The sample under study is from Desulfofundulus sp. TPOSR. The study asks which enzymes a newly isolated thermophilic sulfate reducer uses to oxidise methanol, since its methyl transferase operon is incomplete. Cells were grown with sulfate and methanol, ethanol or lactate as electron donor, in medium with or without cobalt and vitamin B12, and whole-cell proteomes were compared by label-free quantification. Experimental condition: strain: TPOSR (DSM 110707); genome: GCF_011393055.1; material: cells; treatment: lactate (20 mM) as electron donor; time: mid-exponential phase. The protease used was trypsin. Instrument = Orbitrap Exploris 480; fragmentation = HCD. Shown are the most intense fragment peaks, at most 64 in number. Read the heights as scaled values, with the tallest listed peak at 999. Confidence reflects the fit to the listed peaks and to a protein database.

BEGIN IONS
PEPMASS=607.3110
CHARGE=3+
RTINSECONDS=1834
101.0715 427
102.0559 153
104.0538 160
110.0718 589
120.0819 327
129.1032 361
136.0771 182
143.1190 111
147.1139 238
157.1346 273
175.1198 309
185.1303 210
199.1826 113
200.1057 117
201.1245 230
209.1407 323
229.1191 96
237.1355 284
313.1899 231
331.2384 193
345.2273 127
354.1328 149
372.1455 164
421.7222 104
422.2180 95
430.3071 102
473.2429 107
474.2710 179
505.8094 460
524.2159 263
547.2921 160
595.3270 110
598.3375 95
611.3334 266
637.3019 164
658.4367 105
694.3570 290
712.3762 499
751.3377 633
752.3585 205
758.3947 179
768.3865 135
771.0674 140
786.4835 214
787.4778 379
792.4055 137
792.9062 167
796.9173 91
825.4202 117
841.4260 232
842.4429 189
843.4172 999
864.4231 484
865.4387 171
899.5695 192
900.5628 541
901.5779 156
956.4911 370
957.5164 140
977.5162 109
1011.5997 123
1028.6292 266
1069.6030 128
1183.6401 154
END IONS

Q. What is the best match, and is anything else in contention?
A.
* HVGDDINLIMTHELGR 99%

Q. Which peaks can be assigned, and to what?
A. y1 +R (175.1198), y3 +LG (345.2273), y4 +E (474.2710), y5 +H (611.3334), y6 +T (712.3762), y7 +M (843.4172), y7^2+ (422.2180), y8 +I (956.4911), y9 +L (1069.6030), y10 +N (1183.6401), y14^2+ (792.4055), b2 +HV (237.1355), b5 +GDD (524.2159), b6 +I (637.3019), b7 +N (751.3377), b8 +L (864.4231), b9 +I (977.5162), y6-18 (694.3570), y7-18 (825.4202), a2 (209.1407), int. DI-28 (201.1245), int. DI (229.1191), imm E (102.0559), imm M (104.0538), imm H (110.0718), y14^2+ isotope (792.9062)